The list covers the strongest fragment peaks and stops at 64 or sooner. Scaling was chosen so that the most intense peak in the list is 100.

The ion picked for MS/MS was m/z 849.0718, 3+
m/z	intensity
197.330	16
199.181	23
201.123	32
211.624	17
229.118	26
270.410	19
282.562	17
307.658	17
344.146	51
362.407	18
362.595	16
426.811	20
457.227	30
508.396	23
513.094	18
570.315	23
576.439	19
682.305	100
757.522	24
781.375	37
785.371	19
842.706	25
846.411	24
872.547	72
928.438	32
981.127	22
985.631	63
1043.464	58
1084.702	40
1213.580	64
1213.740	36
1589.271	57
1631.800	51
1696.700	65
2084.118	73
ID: DLDLLSSQLSEMGLDFVGEDAYK, probability 0.90
PTMs: none | Elemental formula: C111H173N25O41S | Precursor error: -0.2 ppm | Cleavages seen: 9 of 22 | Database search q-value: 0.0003 | Observed mass: 2544.194 Da
Matched peaks: y6 at 682.305, y7 at 781.375, y8 at 928.438, y9 at 1043.464, y11 at 1213.580, b2 at 229.118, b3 at 344.146, b4 at 457.227, b5 at 570.315, a2 at 201.123

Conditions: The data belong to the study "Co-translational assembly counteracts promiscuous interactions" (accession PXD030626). Taxon: Saccharomyces cerevisiae. Sample conditions: material: affinity pull-down eluate. Peptides were produced with trypsin as the protease. The data come from Orbitrap Fusion Lumos. These are deconvoluted peaks, so an ion of higher charge, the precursor included, can appear at its 1+ m/z.